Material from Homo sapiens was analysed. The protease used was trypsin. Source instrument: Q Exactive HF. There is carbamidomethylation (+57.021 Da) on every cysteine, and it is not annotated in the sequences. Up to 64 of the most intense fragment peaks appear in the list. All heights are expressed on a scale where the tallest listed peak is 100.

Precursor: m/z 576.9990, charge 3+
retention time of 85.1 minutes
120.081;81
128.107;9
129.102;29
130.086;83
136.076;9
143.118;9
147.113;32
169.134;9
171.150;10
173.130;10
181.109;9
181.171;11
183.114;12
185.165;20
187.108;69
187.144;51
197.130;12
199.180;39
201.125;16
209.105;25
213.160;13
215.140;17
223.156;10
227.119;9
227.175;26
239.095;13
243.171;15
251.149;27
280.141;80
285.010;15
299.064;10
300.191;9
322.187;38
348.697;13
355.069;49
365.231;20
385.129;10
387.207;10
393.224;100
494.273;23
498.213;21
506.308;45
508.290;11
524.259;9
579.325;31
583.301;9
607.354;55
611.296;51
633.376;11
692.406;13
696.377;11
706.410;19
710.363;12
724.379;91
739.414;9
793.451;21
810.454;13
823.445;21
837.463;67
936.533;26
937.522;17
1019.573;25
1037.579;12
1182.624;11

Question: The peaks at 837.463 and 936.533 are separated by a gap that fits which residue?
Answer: Observed difference: 99.070. Matching residue: valine (V). Residue mass: 99.068.

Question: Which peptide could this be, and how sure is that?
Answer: {"LLSHCLLVTLAAHLPA": "99%"}

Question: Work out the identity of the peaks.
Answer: 187.108 is y2; 199.180 is a2; 227.175 is b2; 280.141 is internal-AAH; 300.191 is y3; 322.187 is internal-AHL; 385.129 is internal-SHC; 387.207 is internal-CLL; 393.224 is internal-LAAH; 498.213 is internal-LSHC; 508.290 is y5; 579.325 is y6; 583.301 is a5; 611.296 is b5; 692.406 is y7; 724.379 is b6; 793.451 is y8; 837.463 is b7; 936.533 is b8; 1019.573 is b9-H2O; 1037.579 is b9

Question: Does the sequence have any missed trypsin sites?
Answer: Count: 0.